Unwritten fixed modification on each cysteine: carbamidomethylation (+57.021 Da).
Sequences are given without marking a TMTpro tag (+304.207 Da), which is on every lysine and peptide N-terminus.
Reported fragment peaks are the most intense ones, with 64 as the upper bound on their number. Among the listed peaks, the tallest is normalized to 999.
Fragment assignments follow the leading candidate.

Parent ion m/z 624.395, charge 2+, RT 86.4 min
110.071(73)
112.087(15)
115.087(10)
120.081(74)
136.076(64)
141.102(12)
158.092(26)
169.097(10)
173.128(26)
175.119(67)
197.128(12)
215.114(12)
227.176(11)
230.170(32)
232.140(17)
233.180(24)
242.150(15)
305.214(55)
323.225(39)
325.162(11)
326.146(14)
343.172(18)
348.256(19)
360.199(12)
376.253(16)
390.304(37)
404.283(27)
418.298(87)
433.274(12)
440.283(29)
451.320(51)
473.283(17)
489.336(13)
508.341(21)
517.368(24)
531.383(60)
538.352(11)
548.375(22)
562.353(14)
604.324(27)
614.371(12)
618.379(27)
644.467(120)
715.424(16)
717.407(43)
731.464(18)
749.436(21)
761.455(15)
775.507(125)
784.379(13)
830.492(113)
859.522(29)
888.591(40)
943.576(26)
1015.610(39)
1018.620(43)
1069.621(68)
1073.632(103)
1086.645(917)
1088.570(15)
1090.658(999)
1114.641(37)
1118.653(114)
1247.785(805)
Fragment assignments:
- imm(R-NH3), 112.087
- y1-NH3, 158.092
- y1, 175.119
- y2-NH3, 215.114
- y2, 232.140
- intact tag, 305.214
- y3-NH3, 343.172
- y3, 360.199
- a1, 390.304
- b1, 418.298
- y4, 473.283
- b2, 531.383
- y5, 604.324
- b3, 644.467
- y6, 717.407
- b4, 775.507
- y7, 830.492
- b5, 888.591
- precursor, 1247.785
What it could be:
#1 ILLMLQGR - 0.99
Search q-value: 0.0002
Species: Rattus norvegicus

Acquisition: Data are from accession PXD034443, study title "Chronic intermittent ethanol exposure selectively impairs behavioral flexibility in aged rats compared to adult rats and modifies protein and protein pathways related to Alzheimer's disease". The sample was obtained from Rattus norvegicus. Sample details: material: hippocampus; time: aged (70 weeks old at start); tmt mix: ethanol gavage and water gavage rats; fraction: 9. Proteins were digested with trypsin. Acquired on Q Exactive HF.